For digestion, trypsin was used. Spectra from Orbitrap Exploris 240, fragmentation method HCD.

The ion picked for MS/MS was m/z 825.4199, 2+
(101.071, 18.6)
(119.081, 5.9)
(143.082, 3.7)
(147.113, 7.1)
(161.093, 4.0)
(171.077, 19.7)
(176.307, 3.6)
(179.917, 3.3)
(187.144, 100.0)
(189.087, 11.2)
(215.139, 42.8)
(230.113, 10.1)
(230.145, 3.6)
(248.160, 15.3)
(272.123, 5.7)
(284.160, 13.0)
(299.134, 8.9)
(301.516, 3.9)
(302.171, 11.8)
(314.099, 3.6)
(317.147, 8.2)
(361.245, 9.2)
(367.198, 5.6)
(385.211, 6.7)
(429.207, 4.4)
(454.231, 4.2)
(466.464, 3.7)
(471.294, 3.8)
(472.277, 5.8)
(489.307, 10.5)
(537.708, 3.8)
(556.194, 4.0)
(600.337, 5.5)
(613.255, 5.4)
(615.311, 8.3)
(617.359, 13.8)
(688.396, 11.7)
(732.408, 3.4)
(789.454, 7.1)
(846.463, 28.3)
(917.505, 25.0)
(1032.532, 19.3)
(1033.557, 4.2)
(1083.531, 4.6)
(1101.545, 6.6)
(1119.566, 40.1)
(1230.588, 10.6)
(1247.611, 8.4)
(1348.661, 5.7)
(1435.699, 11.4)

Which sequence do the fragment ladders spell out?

Precursor at m/z 825.4199 and 2+, hence neutral mass 1648.825 Da.

Reading the y ions from the C-terminus, with water plus a proton (19.018) as the start:
y1 147.113: +128.095 = K
y2 248.160: +101.047 = T
y3 361.245: +113.085 = L/I
y4 489.307: +128.062 = Q
y5 617.359: +128.052 = Q
y6 688.396: +71.037 = A
y7 789.454: +101.058 = T
y8 846.463: +57.009 = G
y9 917.505: +71.042 = A
y10 1032.532: +115.027 = D
y11 1119.566: +87.034 = S
y12 1247.611: +128.045 = Q
y13 1348.661: +101.050 = T
y14 1435.699: +87.038 = S
Intact peptide (MH+) less the final y ion: 214.13 = a gap that could be L/I + T

Beginning at a proton (1.007), read the b ions from the N-terminus:
b2 215.139: +214.132 = a gap that could be L/I + T
b3 302.171: +87.032 = S

Putting the steps together: {214.132}STQSDAGTAQQLTK. This is not a full sequence. Any L could be I.

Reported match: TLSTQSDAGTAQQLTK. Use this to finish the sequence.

TL accounts for the 214.132 gap (calc. 214.132).
Its calculated mass is 1648.827 Da, and the precursor gives 1648.825.

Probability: 0.99
Annotated peaks: imm(Q) at 101.071, y1 at 147.113, int ST-28 at 161.093, int ST-18 at 171.077, a2 at 187.144, int ST at 189.087, b2 at 215.139, int TQ at 230.113, y2 at 248.160, b3-18 at 284.160, int STQ-18 at 299.134, b3 at 302.171, int STQ at 317.147, y3 at 361.245, b4-18 at 385.211, int TAQQ at 429.207, y4-18 at 471.294, y4-17 at 472.277, y4 at 489.307, y5-17 at 600.337, y12-18^2 at 615.311, y5 at 617.359, y6 at 688.396, y7 at 789.454, y8 at 846.463, y9 at 917.505, y10 at 1032.532, y11-18 at 1101.545, y11 at 1119.566, y12-17 at 1230.588, y12 at 1247.611, y13 at 1348.661, y14 at 1435.699